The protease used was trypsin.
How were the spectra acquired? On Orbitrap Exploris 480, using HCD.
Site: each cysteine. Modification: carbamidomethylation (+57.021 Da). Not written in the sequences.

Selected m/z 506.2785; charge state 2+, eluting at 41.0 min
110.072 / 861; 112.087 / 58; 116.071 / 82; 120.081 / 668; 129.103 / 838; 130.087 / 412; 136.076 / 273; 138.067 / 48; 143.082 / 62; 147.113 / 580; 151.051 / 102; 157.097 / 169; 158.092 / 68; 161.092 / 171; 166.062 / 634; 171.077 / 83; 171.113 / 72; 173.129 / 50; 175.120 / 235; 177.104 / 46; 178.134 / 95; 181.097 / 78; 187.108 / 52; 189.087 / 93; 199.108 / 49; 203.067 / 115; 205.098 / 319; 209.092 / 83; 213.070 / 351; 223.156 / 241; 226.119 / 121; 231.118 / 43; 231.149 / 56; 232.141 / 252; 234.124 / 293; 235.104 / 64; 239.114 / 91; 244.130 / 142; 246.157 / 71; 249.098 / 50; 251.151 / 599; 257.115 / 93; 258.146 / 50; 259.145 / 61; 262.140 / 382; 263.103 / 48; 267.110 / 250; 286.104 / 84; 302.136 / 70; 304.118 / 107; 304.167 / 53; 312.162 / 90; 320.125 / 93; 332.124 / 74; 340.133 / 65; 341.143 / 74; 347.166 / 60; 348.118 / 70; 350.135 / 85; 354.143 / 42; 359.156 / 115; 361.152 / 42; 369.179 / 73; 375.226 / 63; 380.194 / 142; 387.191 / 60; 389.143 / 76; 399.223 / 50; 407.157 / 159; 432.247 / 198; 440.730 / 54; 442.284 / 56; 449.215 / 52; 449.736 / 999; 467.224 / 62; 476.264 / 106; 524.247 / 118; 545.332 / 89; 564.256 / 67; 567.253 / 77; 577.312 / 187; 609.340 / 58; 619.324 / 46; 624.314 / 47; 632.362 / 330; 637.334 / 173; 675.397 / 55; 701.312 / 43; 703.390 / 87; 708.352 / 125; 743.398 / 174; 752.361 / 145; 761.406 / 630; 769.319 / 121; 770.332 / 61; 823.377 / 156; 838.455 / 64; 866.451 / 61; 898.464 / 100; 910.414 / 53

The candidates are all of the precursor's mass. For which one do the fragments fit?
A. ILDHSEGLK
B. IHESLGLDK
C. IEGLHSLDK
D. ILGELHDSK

B

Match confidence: 0.99
Peaks accounted for:
y1 +K	147.113
y2 +D	262.140
y3 +L	375.226
y4 +G	432.247
y5 +L	545.332
y6 +S	632.362
y7 +E	761.406
y8 +H	898.464
y8++	449.736
b2 +IH	251.151
b3 +E	380.194
b4 +S	467.224
b6 +LG	637.334
y1-H2O	129.103
y1-NH3	130.087
y2-H2O	244.130
y7-H2O	743.398
y8-H2O++	440.730
b4-H2O	449.215
b6-H2O	619.324
a2	223.156
a6	609.340
internal SLG	258.146
internal HES	354.143
internal ESLG	387.191
internal LGLD	399.223
imm(H)	110.072